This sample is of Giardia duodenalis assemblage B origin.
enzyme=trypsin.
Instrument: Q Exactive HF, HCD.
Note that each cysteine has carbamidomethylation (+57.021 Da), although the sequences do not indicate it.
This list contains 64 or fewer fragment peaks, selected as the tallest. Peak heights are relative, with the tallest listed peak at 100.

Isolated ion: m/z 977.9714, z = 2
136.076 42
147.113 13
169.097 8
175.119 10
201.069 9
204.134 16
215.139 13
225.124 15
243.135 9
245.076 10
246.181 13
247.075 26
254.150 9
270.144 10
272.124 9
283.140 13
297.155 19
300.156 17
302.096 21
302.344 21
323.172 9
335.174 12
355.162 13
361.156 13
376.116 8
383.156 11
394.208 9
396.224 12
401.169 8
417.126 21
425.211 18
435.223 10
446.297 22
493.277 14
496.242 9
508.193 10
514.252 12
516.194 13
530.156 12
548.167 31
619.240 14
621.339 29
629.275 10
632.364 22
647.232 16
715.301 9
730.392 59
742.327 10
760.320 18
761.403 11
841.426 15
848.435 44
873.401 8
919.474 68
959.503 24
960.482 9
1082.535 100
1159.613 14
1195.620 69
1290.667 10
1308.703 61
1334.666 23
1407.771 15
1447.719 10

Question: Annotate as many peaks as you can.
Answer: 136.076 imm Y, 147.113 y1, 245.076 int DE, 246.181 y2, 247.075 b2, 272.124 int GDV, 302.096 int DEG, 376.116 b3, 401.169 int EGDV, 417.126 int DEGD, 435.223 int LYAS, 446.297 y4, 530.156 b5-H2O, 548.167 b5, 619.240 a6, 632.364 y6, 647.232 b6, 760.320 b7, 761.403 y7, 848.435 y8, 873.401 b8, 919.474 y9, 1082.535 y10, 1195.620 y11, 1308.703 y12, 1407.771 y13

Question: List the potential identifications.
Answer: MDEGDVLLYASEGESIVK (0.99)

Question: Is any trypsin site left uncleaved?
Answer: Count: 0.

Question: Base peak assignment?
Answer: That's y10 at m/z 1082.535, in other words the last 10 residues (YASEGESIVK), charge 1+.

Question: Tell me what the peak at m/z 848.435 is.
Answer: Ion: y8. m/z: 848.435. Corresponds to the last 8 residues (SEGESIVK), charge 1+.

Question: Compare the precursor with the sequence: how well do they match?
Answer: The calculated value is m/z 977.9693, and the resulting error is +2.1 ppm.